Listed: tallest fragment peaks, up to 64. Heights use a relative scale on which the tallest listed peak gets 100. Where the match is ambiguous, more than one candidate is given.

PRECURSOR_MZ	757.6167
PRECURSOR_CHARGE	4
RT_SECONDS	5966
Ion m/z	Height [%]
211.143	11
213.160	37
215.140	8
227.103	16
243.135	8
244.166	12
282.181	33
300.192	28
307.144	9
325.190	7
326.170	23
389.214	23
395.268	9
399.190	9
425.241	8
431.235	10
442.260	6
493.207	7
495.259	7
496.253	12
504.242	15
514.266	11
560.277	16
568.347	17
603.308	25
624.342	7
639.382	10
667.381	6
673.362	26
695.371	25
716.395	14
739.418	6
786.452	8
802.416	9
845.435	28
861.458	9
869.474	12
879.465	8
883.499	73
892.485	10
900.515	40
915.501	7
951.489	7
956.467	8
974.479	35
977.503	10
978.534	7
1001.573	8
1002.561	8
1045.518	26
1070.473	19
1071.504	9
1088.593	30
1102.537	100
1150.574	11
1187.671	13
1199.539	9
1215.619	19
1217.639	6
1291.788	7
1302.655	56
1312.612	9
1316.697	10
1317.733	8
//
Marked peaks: 211.143 (b2), 399.190 (internal-PSVN(+0.98)), 431.235 (y3), 442.260 (y7++), 560.277 (y4), 624.342 (b6), 667.381 (a7), 673.362 (y5), 695.371 (b7), 786.452 (y6), 861.458 (b9-H2O), 879.465 (b9), 883.499 (y7), 978.534 (b10), 1150.574 (b12)
Best candidate: LPPSTQAPSVN(+0.98)GVC(+57.02)TDTDSSQPLLEQQR at M+1, probability 0.90
Bonds covered: 11 of 27
From protein: Spectrin beta chain (Sptbn2, Q68FG2)
Location: 2130-2157
Taxon: Mus musculus
Order taken from the database: L1-P2, P3-Q6, P8-S9, N11-G12, V13-Q21, Q26-R28

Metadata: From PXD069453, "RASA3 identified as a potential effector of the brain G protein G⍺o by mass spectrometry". The sample under study is from Mus musculus. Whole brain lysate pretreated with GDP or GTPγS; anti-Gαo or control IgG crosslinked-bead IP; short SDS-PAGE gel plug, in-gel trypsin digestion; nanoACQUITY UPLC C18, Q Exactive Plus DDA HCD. Sample details: material: whole brain lysate immunoprecipitate; treatment: control IgG IP; extract: gel plug in-gel tryptic digest. The protease used was trypsin. For these measurements the instrument was Q Exactive Plus and fragmentation was done by HCD.